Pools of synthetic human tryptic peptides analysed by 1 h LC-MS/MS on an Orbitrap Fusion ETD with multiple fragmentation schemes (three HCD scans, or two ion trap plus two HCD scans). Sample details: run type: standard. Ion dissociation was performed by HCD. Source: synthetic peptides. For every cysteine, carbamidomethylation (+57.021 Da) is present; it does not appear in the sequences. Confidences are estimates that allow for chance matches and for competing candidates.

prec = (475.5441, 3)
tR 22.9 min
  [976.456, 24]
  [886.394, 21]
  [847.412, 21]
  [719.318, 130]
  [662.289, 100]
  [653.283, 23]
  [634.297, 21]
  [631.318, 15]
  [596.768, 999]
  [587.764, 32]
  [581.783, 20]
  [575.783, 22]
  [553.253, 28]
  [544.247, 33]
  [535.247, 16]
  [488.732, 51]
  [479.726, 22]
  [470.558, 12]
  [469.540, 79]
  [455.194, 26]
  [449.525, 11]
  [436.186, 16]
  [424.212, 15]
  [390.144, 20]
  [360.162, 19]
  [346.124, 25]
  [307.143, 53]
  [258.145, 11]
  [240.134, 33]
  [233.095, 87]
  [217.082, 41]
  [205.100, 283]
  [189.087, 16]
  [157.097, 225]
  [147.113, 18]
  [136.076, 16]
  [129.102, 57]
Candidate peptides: {"TMSEEKPWECK": "99%"}
Formula: C60H93N15O21S2
Theoretical neutral mass: 1423.6112 Da
Precursor mass error: -0.5 ppm
Share of listed intensity explained: 84%
Backbone bonds with an ion: 9 of 10
Measured neutral mass: 1423.610 Da
Residues whose order the peaks leave open: P7-W8
Explained peaks: 129.102 y1-H2O | 147.113 y1 | 189.087 int. SE-CO | 205.100 a2 | 217.082 int. SE | 233.095 b2 | 240.134 int. EK-H2O | 258.145 int. EK | 307.143 y2 | 346.124 int. SEE | 360.162 y5^2 | 424.212 y6^2 | 436.186 y3 | 469.540 prec-H2O^3 | 479.726 y7-H2O^2 | 488.732 y7^2 | 544.247 y8-H2O^2 | 553.253 y8^2 | 587.764 y9-H2O^2 | 596.768 y9^2 | 653.283 y10-H2O^2 | 662.289 y10^2 | 719.318 y5 | 847.412 y6 | 976.456 y7